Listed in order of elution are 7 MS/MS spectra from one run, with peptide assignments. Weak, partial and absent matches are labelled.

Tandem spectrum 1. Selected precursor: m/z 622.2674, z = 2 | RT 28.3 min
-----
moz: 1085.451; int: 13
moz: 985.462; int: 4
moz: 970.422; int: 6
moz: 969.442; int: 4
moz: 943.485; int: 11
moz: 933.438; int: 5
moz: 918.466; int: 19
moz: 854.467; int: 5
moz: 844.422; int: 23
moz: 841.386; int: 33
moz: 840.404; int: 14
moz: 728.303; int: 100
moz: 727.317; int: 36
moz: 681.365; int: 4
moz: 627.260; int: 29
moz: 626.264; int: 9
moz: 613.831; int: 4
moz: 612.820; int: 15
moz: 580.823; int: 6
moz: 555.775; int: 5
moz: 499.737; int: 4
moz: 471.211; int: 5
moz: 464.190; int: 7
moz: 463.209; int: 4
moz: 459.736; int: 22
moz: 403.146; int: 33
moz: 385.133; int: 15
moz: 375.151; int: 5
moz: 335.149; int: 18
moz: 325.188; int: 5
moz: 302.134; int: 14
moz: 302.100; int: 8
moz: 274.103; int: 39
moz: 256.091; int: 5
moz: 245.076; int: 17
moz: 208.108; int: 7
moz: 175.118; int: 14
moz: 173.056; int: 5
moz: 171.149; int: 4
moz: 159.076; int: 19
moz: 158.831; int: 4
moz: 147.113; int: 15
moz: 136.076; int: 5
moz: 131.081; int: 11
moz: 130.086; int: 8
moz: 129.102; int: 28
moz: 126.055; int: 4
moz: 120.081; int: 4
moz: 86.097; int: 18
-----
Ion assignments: 175.118: y1 | 335.149: y2 | 464.190: y3 | 627.260: y4 | 728.303: y5 | 841.386: y6 | 970.422: y7 | 1085.451: y8 | 159.076: b2 | 274.103: b3 | 403.146: b4 | 256.091: b3-H2O | 385.133: b4-H2O | 131.081: a2 | 375.151: a4 | 173.056: internal GD | 245.076: internal DE | 302.100: internal GDE | 86.097: imm(L/I) | 136.076: imm(Y)
Possible sequences:
#1 TGDEITYQ(deam)C(cam)R - 0.98
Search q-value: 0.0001
Precursor neutral mass: 1242.520 Da

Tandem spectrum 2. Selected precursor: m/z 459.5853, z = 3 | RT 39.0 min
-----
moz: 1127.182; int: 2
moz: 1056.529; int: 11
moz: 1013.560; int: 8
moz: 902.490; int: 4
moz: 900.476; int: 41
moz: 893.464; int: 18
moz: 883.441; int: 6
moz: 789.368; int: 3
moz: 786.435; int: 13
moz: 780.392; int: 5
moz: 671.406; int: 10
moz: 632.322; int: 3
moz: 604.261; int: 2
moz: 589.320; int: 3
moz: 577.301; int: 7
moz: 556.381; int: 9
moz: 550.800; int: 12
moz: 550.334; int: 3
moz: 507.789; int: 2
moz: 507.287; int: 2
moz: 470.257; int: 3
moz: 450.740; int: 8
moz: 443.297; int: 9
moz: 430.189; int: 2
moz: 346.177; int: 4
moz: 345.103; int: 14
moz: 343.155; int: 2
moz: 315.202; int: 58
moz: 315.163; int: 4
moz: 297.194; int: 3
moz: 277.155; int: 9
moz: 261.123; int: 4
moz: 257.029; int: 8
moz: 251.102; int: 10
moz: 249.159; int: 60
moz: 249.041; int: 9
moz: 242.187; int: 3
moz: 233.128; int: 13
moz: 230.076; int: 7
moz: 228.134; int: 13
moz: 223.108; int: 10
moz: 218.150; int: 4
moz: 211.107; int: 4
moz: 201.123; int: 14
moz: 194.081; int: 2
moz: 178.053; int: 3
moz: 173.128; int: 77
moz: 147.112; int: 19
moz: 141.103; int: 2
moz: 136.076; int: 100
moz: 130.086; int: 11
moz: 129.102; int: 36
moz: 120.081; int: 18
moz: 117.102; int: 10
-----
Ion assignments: no assignments
Possible sequences: none found
Precursor neutral mass: 1375.734 Da

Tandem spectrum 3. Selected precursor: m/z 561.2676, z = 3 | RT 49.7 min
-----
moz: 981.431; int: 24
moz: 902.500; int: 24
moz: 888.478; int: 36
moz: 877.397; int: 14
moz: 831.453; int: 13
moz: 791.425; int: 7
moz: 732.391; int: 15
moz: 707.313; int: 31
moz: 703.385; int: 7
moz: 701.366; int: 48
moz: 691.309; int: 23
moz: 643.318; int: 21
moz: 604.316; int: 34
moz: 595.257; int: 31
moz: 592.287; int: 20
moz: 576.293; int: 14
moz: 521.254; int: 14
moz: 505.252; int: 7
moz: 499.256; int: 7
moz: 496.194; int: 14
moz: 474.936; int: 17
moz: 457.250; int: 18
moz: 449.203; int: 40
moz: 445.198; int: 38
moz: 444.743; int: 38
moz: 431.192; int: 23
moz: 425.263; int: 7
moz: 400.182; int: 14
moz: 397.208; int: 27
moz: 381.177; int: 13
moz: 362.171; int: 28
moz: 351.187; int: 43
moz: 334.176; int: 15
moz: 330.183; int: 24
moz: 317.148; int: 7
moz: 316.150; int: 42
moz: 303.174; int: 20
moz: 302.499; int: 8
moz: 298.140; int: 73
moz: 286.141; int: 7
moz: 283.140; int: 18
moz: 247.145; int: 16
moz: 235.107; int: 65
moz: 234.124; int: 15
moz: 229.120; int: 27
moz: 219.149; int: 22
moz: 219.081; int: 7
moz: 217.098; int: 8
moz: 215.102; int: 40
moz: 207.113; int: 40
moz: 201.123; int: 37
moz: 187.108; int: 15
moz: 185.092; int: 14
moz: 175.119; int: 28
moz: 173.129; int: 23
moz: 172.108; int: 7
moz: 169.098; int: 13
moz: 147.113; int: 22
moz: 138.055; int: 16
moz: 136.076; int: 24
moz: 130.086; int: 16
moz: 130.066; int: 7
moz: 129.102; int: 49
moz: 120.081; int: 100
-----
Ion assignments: 147.113: y1 | 595.257: y4 | 981.431: y8 | 201.123: b2 | 701.366: b7 | 351.187: b7++ | 129.102: y1-H2O | 130.086: y1-NH3 | 431.192: y3-NH3 | 173.129: a2
Possible sequences:
#1 ISARSGEGISEM(ox)WDK - 0.30
Precursor neutral mass: 1680.781 Da

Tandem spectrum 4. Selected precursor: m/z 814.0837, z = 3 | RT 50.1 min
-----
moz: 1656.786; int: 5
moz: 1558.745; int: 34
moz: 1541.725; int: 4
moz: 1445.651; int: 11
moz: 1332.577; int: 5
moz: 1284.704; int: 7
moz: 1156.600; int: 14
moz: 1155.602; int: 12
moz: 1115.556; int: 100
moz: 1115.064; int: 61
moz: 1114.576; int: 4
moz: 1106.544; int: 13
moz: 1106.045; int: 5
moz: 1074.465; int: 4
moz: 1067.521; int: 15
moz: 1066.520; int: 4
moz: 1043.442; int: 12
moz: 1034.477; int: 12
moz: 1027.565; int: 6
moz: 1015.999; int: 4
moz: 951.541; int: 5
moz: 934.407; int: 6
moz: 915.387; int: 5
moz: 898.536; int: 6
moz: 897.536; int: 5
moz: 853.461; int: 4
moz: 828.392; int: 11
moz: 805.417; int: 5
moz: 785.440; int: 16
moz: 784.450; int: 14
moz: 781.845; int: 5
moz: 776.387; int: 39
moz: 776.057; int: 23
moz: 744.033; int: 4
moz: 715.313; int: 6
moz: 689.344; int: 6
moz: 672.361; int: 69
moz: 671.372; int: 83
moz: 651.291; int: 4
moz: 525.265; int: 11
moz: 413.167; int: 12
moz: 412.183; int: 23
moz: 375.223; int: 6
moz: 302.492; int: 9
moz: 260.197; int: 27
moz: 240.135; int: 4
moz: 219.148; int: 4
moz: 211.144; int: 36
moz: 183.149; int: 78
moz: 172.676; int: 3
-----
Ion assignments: 260.197: y2 | 375.223: y3 | 672.361: y6 | 785.440: y7 | 898.536: y8 | 1027.565: y9 | 1156.600: y10 | 1284.704: y11 | 1015.999: y17++ | 1066.520: y18++ | 1115.064: y19++ | 776.057: y20+++ | 211.144: b2 | 1541.725: b13 | 1106.045: y19-H2O++ | 1106.544: y19-NH3++ | 183.149: a2 | 413.167: internal PAQ(deam)D | 776.387: y20+++ M+1
Possible sequences:
#1 LPPTTTC(cam)QQQKEELLPAQ(deam)DIK via the M+1 peak - 0.80
Precursor neutral mass: 2439.229 Da (M+1 peak)

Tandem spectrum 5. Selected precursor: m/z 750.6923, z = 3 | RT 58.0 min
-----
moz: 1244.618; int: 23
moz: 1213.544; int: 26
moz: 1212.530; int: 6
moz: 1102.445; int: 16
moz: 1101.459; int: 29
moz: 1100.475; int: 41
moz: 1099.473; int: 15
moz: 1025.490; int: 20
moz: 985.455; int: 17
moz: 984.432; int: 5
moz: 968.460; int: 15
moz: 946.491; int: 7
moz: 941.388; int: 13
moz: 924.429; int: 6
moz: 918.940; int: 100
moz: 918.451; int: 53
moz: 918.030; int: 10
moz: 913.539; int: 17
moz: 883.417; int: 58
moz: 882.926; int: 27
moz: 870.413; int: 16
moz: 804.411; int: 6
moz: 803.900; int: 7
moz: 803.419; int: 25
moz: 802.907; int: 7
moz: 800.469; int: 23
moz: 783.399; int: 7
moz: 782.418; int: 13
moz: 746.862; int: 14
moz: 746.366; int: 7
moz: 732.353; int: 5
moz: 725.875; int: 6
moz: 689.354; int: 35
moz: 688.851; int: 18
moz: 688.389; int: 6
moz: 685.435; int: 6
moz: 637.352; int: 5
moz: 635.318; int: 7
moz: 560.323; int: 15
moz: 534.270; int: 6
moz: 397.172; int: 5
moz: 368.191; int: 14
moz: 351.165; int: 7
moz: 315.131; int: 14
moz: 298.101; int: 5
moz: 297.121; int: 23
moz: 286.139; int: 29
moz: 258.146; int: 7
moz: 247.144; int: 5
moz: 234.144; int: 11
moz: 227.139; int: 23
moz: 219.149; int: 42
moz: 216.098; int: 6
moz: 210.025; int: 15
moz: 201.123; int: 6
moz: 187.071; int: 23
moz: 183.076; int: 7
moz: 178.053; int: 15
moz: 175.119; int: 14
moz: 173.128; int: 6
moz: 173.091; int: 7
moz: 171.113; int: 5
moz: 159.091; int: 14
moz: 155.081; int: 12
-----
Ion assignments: 175.119: y1 | 560.323: y4 | 803.419: y7 | 689.354: y12++ | 746.862: y13++ | 883.417: y15++ | 918.940: y16++ | 968.460: y17++ | 1025.490: y18++ | 315.131: b3 | 183.076: b2-H2O | 297.121: b3-H2O | 298.101: b3-NH3 | 397.172: b4-NH3 | 173.091: a2 | 286.139: internal DLG
Possible sequences:
#1 EANVAC(cam)LDLGFQQ(deam)GADTQRR - 0.40
#2 EANVAC(cam)LDLGFQ(deam)QGADTQRR - 0.35
Positional isomers that this scan does not fully resolve.
Precursor neutral mass: 2249.055 Da

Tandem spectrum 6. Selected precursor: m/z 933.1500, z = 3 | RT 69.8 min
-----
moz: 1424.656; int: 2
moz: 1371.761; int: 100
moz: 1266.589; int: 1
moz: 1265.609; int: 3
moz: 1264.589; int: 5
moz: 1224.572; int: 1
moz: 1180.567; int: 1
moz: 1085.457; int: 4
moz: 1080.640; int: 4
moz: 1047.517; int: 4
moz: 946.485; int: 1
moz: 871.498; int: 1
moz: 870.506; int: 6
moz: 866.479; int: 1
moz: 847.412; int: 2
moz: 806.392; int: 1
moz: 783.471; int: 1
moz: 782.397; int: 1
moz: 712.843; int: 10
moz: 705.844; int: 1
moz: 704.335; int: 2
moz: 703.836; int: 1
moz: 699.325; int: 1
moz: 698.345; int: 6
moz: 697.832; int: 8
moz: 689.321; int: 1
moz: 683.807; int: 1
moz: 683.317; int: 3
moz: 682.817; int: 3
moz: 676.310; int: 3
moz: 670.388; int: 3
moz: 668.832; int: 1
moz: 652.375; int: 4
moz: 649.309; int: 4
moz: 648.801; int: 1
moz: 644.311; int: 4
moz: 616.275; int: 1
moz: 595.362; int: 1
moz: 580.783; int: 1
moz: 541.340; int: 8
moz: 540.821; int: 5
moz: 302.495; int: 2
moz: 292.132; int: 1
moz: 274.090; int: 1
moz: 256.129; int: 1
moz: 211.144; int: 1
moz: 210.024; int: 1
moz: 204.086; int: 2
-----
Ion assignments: no assignments
Possible sequences: none found
Precursor neutral mass: 2796.428 Da

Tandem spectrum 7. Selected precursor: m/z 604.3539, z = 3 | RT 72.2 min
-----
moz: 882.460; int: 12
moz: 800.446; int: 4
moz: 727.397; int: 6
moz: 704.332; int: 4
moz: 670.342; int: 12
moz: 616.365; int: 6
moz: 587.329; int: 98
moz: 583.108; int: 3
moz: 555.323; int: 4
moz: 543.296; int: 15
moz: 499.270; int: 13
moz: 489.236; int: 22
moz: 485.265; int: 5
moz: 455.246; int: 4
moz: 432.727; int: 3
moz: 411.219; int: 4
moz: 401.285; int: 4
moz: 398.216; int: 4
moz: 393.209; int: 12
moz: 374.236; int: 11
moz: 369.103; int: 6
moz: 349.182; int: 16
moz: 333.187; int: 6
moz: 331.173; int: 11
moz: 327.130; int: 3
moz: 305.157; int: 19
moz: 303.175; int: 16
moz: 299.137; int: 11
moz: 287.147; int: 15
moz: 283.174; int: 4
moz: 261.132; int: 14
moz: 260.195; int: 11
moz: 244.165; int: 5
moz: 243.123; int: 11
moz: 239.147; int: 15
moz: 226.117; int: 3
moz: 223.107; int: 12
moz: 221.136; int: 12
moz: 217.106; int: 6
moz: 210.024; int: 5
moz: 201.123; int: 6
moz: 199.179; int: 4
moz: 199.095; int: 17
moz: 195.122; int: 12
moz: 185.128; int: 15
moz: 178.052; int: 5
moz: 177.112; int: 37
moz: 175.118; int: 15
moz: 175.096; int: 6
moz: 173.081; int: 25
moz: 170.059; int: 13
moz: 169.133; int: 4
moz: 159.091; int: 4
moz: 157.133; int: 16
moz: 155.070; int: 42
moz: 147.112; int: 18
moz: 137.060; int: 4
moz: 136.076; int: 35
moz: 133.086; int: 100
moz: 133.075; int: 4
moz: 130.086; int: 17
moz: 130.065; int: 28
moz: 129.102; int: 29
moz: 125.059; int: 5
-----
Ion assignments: no assignments
Possible sequences: no peptide assigned
Precursor neutral mass: 1810.040 Da

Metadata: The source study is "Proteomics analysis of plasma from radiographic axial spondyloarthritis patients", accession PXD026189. Organism(s): Homo sapiens. Recorded for this sample: material: depleted plasma; time: baseline; treatment: none (pre-treatment); clinical group: axial spondyloarthritis, responder. The digesting enzyme was trypsin. MS instrument: Q Exactive HF.